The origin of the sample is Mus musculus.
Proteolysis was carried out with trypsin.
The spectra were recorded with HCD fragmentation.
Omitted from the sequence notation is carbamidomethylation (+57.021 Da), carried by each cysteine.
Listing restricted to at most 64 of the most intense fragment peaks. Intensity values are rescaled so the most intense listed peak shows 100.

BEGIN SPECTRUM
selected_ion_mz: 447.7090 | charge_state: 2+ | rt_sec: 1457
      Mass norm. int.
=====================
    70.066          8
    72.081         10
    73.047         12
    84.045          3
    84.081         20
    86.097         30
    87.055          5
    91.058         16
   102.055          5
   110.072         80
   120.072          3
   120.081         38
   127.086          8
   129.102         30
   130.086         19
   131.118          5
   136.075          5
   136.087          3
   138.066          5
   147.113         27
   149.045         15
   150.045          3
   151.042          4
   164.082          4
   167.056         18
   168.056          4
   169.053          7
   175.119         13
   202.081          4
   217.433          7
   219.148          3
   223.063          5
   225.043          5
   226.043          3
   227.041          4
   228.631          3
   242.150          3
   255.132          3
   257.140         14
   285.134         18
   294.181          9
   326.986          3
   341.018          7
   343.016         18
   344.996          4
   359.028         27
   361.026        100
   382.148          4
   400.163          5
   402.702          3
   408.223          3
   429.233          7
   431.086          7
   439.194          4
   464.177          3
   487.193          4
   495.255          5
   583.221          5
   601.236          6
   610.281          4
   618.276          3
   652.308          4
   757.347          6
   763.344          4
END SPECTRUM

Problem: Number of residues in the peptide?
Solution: Its length is 7 residues.

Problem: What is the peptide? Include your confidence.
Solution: HFDSNFK
Certainty: near certain, 99%

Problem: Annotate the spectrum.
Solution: immonium H = 110.072 | immonium F = 120.081 | y1-H2O+ = 129.102 | y1+ = 147.113 | immonium K-NH3 = 84.081 | y1-NH3+ = 130.086 | b2+ = 285.134 | a2+ = 257.140 | y2+ = 294.181 | b5+ = 601.236 | y6+ = 757.347 | immonium N = 87.055 | y4+ = 495.255 | b3+ = 400.163 | b5-H2O+ = 583.221 | precursor-NH3++ = 439.194 | y5+ = 610.281 | b4+ = 487.193 | b3-H2O+ = 382.148 | FDSN internal = 464.177 | y3+ = 408.223